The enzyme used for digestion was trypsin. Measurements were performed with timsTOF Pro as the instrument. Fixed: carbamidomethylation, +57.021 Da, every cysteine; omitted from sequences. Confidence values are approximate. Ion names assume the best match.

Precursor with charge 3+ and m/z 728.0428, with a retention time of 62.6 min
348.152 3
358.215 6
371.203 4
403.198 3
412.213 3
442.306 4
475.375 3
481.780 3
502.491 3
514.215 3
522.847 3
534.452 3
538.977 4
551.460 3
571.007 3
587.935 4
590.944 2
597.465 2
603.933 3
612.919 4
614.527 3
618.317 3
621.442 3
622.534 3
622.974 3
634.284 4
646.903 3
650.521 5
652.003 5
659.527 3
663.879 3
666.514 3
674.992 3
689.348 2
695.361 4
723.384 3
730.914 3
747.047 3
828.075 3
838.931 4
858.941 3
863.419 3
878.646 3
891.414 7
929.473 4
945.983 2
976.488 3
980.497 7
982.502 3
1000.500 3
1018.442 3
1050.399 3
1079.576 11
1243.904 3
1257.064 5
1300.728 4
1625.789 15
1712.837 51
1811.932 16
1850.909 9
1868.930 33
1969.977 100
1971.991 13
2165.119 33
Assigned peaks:
* 1969.977 = y20
* 1712.837 = y17
* 1868.930 = y19
* 1811.932 = y18
* 1625.789 = y16
* 1079.576 = y10
* 1850.909 = y19-H2O
* 980.497 = y9
* 929.473 = b10-H2O
* 976.488 = y20-H2O^2+
Possible identities:
- VITGVSGGEFGVVGKVEAYDAK (0.90)
Molecular formula: C98H156N24O32; Precursor error: -11.5 ppm; Matched intensity: 53%; Cleavages seen: 7 of 21; Precursor neutral mass: 2181.107 Da; Residues the ladder does not order: V1-I2, G7-V12, G14-K22